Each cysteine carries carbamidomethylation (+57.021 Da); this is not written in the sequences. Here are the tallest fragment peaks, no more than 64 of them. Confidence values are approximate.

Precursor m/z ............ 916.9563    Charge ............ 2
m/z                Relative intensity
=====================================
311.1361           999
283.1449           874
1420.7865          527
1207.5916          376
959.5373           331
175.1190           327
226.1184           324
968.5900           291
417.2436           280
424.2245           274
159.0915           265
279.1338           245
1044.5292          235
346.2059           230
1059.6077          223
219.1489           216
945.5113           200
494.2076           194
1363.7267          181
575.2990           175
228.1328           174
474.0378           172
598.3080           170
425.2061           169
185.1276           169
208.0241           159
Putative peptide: FYLAMYWAQELAAQK
Assignment confidence: probable, 90%
Chemical formula: C88H125N19O22S; Monoisotopic mass: 1831.8967 Da; Error: +0.7 ppm; Matched intensity: 48%; Backbone bonds with an ion: 6 of 14; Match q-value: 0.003; From protein: Isocitrate dehydrogenase [NADP] (icdA, Q1LGX5); Protein positions: 666-680; Organism: Cupriavidus metallidurans; Measured neutral mass: 1831.898 Da; Peptide ends: one end was not made by the enzyme; Order taken from the database: F1-Y2, A4-M5, W7-L11, A13-K15
Ions assigned: 159.09 -> imm W; 185.13 -> int. LA; 283.14 -> a2; 311.14 -> b2; 346.21 -> y3; 417.24 -> y4; 424.22 -> b3; 1044.53 -> y9; 1207.59 -> y10

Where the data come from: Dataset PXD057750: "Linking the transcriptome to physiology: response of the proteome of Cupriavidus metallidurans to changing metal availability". The sample derives from Cupriavidus metallidurans CH34. Cupriavidus metallidurans CH34 and its plasmid-free derivative AE104 were challenged with a toxic metal mix or starved of metals with EDTA and compared with untreated controls. Label-free bottom-up proteomics measured the proteome changes after 3 hours (1.5 cell duplications), in soluble and membrane fractions. Proteolysis: trypsin. Fragmentation by HCD; spectra measured on Orbitrap Exploris 480.